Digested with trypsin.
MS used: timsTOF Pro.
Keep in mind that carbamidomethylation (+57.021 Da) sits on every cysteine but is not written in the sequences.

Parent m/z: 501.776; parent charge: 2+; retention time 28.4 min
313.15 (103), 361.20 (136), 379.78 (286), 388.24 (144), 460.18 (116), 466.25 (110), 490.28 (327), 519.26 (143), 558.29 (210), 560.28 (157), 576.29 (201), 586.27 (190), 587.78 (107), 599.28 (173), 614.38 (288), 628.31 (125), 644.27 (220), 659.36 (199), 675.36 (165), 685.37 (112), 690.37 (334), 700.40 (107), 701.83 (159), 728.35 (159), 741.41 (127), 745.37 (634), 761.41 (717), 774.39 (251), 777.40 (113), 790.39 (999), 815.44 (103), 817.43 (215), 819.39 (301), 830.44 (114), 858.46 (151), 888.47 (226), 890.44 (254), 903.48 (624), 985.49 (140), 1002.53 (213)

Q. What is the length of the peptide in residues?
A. Length: 9 residues.

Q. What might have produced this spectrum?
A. VLDVQSVDK
Certainty: confident

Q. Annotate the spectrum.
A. y3 361.20, y5-H2O 558.29, y5 576.29, y6 675.36, b7 741.41, y7 790.39, y8 903.48

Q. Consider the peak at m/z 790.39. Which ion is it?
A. m/z 790.39: y7, the last 7 residues (DVQSVDK), charge 1+.

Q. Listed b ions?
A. b7.

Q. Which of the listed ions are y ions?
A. y3, y5, y6, y7 and y8.